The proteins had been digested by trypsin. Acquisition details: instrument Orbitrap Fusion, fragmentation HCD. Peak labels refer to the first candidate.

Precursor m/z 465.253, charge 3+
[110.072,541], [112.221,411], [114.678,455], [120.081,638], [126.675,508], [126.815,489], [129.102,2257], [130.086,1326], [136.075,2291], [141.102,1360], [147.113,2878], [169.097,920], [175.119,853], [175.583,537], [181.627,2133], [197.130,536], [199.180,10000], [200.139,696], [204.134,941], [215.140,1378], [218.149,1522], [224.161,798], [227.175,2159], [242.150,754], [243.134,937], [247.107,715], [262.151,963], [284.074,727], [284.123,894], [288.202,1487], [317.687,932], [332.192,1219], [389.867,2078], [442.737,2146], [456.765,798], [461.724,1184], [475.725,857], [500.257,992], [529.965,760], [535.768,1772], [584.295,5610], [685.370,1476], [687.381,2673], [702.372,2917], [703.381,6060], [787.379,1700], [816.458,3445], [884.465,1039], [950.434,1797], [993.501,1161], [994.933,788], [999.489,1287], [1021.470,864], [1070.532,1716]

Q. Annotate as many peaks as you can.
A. 147.11 -> y1 +K; 218.15 -> y2 +A; 884.47 -> y7; 442.74 -> y7++; 999.49 -> y8 +D; 500.26 -> y8++; 1070.53 -> y9 +A; 535.77 -> y9++; 584.30 -> y10++ +P; 389.87 -> y10+++; 227.18 -> b2 +LL; 129.10 -> y1-H2O; 130.09 -> y1-NH3; 200.14 -> y2-H2O; 199.18 -> a2; 284.12 -> int(PAD); 136.08 -> Imm-Y

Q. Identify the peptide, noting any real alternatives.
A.
- LLPADSRPYYAK - 0.99